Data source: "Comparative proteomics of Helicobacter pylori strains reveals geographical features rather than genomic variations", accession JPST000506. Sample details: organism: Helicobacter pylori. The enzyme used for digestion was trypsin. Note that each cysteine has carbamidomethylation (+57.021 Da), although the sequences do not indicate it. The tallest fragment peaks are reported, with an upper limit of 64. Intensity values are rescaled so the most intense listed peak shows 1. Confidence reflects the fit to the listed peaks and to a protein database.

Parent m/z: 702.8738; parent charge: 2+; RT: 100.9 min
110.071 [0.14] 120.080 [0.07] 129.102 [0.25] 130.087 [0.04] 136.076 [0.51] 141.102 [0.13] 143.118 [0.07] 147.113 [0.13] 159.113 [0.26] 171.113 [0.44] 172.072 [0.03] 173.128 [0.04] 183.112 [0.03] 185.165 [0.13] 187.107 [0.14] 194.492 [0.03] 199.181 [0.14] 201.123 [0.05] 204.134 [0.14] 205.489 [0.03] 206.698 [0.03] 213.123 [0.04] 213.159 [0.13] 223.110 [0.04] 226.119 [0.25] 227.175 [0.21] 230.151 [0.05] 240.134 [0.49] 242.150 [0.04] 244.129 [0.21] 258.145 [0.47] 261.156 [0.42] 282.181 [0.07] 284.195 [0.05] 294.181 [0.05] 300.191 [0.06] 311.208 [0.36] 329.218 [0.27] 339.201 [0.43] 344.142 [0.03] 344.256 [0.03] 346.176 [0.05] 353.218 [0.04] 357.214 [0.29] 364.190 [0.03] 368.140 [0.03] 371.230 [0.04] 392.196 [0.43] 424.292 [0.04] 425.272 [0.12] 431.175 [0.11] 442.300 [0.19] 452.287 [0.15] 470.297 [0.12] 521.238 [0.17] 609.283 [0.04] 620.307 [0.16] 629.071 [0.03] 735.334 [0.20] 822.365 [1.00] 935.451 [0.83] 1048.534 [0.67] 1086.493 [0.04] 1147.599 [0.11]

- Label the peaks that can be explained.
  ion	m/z
y1-H2O	129.10
y1-NH3	130.09
a2	143.12
y1	147.11
b2	171.11
internal LS-CO	173.13
internal LS-H2O	183.11
internal VL-CO	185.17
y2-NH3	187.11
internal LL-CO	199.18
internal LS	201.12
y2	204.13
internal VL	213.16
internal LL	227.18
a3	230.15
b3-H2O	240.13
y3-NH3	244.13
b3	258.15
y3	261.16
internal SVL-H2O	282.18
internal SVL	300.19
a4	329.22
b4-H2O	339.20
b4	357.21
y4	392.20
internal SDVE	431.18
a5	442.30
b5-H2O	452.29
b5	470.30
y5	521.24
y6	620.31
y7	735.33
y8	822.37
y9	935.45
y10	1048.53
y11	1147.60

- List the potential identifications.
  LGSVLLSDVEMGGK (0.99)

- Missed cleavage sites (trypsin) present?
  None were missed.

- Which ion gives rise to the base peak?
  The peak at m/z 822.365 comes from y8, that is, the last 8 residues (SDVEMGGK), charge 1+.